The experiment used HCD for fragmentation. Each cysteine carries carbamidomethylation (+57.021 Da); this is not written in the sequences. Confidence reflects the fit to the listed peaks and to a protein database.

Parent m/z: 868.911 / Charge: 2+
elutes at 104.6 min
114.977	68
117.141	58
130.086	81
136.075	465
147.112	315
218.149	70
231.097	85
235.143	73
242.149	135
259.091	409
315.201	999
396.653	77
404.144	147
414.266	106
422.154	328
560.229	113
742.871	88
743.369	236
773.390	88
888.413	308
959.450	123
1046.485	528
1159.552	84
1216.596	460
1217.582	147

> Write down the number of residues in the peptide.
The peptide has 16 residues.

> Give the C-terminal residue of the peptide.
K (lysine).

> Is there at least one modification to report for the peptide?
Yes, the peptide has deamidation on N9.

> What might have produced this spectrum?
EEYVGLSAN[+0.9840]QCAVPAK, 0.95

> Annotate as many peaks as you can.
147.112  y1
218.149  y2
315.201  y3
414.266  y4
773.390  y7
888.413  y8
959.450  y9
1046.485  y10
1159.552  y11
1216.596  y12
259.091  b2
422.154  b3
130.086  y1-NH3
404.144  b3-H2O
560.229  b5-H2O
231.097  a2
136.075  immonium Y

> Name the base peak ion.
m/z 315.201 is assigned as y3, that is, the last 3 residues (PAK), charge 1+.

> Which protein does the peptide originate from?
Trefoil factor 3 (TFF3, Q07654), residues 22 to 37.